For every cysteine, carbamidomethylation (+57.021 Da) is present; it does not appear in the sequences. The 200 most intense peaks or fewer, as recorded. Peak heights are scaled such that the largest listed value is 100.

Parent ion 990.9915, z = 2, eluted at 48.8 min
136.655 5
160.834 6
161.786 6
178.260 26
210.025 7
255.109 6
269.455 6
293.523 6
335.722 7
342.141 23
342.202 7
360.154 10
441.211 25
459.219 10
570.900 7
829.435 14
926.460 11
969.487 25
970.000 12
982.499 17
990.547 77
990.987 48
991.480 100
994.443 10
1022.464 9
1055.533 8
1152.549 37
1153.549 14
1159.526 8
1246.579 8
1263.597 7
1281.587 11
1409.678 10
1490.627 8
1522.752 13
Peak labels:
926.460 y8
1152.549 y10 +PE
1281.587 y11 +E
1409.678 y12 +K
1522.752 y13 +L
360.154 b3 +(carb)-TQS
459.219 b4 +V
829.435 b7 +LKE
1055.533 b9 +PE
1263.597 y11-H2O
255.109 b2-H2O
342.141 b3-H2O
441.211 b4-H2O
990.987 precursor²⁺
991.480 precursor²⁺ isotope
1153.549 y10 isotope
Possible sequences:
#1 (carb)-TQSVLKEPEPTDTTTYK (0.40)
#2 something unlisted (0.60)
Neutral mass: 1979.968 Da

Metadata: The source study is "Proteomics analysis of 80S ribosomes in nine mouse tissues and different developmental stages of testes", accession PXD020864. The sample is from Mus musculus. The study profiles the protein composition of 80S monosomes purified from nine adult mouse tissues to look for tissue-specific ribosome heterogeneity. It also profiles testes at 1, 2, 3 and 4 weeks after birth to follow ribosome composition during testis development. Sample conditions: material: kidney; time: adult; extract: 80S ribosome (monosome) proteins. Protease: trypsin. Spectra were recorded on Orbitrap Fusion Lumos using HCD fragmentation.